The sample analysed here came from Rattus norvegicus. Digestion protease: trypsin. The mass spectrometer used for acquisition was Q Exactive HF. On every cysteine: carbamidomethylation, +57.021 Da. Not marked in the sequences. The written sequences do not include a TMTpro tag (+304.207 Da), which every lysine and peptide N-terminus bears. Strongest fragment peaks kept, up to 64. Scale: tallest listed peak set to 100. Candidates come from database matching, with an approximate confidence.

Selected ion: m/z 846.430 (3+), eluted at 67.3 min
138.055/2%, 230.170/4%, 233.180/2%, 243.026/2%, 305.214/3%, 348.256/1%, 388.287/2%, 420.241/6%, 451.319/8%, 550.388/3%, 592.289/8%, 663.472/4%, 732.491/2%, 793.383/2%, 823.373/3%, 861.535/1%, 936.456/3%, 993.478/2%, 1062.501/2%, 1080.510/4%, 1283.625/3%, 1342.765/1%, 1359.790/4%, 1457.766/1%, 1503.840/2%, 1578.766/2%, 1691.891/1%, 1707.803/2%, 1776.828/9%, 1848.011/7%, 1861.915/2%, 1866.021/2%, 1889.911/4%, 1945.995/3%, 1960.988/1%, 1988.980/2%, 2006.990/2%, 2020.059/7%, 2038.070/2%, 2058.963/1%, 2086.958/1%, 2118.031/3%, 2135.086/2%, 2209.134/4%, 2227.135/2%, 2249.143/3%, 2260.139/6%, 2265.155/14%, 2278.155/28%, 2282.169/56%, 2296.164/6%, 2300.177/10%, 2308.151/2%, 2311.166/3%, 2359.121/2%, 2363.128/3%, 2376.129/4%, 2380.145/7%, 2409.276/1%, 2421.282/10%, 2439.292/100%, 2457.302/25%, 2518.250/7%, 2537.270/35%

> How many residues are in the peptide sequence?
A total of 19 residues.

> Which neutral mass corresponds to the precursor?
2536.268 Da, from (m/z − 1.00728) × 3.

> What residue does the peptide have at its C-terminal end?
Lysine, written K.

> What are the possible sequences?
DGDSGSLGSPSASRES[Phospho]LVK
Estimated probability: 0.95

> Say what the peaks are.
mz,ion
305.214,cleaved tag
420.241,b1
451.319,y1
550.388,y2
592.289,b3
663.472,y3
732.491,y4-H3PO4
823.373,b6
861.535,y5-H3PO4
936.456,b7
993.478,b8
1062.501,b9-H2O
1080.510,b9
1359.790,y10-H3PO4
1457.766,y10
1503.840,y12-H3PO4
1578.766,b14
1707.803,b15
1776.828,b16-H3PO4
1848.011,y16-H3PO4
1889.911,b17-H3PO4
1945.995,y16
1988.980,b18-H3PO4
2020.059,y18-H3PO4
2058.963,a18
2086.958,b18
2118.031,y18
2537.270,parent

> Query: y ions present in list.
y1, y2, y3, y10, y16 and y18.